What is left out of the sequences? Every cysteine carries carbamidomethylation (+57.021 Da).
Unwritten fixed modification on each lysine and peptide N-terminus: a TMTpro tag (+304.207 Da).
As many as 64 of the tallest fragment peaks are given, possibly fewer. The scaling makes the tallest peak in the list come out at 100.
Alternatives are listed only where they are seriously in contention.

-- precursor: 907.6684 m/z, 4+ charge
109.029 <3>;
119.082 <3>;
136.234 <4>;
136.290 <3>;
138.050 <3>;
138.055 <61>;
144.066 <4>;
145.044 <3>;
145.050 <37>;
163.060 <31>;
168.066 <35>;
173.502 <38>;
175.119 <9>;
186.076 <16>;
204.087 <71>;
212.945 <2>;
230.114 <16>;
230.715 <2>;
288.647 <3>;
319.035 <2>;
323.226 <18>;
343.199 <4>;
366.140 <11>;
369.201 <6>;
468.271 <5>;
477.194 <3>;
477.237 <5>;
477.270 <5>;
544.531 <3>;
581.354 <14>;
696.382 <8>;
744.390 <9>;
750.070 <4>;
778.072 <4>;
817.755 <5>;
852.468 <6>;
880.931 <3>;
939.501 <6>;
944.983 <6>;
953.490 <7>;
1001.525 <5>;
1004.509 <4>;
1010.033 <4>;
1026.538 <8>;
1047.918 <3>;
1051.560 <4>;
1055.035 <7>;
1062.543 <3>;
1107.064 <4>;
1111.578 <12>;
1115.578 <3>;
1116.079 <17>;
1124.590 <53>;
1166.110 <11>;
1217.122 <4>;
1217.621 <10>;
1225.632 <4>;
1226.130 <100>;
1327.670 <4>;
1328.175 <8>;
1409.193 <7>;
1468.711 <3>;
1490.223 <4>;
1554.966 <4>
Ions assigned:
175.12	y1+ +R
369.20	y3+ +GH
468.27	y4+ +V
581.35	y5+ +I
696.38	y6+ +D
852.47	y8+ +GV
939.50	y9+ +S
1026.54	y10+ +S
138.06	HexNAc fragment
144.07	HexNAc fragment
168.07	HexNAc-2H2O
186.08	HexNAc-H2O
204.09	HexNAc
366.14	HexHexNAc
750.07	Y0+++
817.76	Y1+++
1124.59	Y0++
1226.13	Y1++
1327.67	Y2++
343.20	internal-QLT
1328.18	Y2++ isotope
Peptide candidates:
* TQLTCSLN(HexNAc2Hex6)SSGVDIVGHR selected as M+1 (confidence 90%)
Elemental formula: C139[13C]7H245N29[15N]2O72S
Theoretical neutral mass: 3625.6359 Da
Share of listed intensity explained: 57%
Cleavages seen: 8 of 17
Organism: Mus musculus
Observed mass: 3626.644 Da (M+1 peak)

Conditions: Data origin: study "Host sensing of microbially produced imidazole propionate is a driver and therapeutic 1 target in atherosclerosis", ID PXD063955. Organism of origin: Mus musculus. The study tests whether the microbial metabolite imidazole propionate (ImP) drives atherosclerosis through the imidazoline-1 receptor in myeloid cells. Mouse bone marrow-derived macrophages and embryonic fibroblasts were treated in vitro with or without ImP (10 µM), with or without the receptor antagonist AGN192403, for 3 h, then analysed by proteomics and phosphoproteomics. Proteins were proteolysed with trypsin. Fragmentation by HCD; spectra measured on Orbitrap Fusion.